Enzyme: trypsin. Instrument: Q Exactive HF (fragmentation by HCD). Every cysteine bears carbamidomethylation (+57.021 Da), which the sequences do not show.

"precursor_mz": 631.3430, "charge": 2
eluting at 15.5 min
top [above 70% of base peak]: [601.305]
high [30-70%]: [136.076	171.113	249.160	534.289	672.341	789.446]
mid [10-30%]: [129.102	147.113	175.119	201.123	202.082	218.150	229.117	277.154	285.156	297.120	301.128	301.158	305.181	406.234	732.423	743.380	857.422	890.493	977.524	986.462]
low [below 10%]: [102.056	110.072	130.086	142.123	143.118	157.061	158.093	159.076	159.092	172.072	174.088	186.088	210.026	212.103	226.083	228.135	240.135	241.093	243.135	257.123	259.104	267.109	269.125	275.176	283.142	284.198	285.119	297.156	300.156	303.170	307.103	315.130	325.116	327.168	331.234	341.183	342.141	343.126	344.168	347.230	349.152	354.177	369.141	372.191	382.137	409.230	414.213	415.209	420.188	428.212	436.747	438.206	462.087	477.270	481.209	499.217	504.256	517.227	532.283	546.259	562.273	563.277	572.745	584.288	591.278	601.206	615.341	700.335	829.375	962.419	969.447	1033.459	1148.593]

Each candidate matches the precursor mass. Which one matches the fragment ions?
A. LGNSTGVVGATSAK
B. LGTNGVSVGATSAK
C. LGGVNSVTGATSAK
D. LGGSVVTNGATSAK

Answer: A
Matched ions (b and y): 14 for A, 8 for B, 9 for C and 9 for D.

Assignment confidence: 0.99
Assignments: 129.102: y1-18, 130.086: y1-17, 143.118: a2, 147.113: y1, 171.113: b2, 201.123: y2-17, 218.150: y2, 228.135: int(VGA), 241.093: int(GNS-18), 259.104: int(GNS), 285.156: b3, 305.181: y3, 354.177: b4-18, 372.191: b4, 406.234: y4, 436.747: y10-18^2+, 477.270: y5, 534.289: y6, 615.341: y7-18, 732.423: y8, 789.446: y9, 890.493: y10, 977.524: y11, 1148.593: y13
Another precursor seems to contribute: YLENAAPGGAGSR (2+, m/z 631.81): 175.119: y1, 277.154: b2, 504.256: y6, 591.278: b5, 601.305: y7, 672.341: y8, 743.380: y9, 857.422: y10, 986.462: y11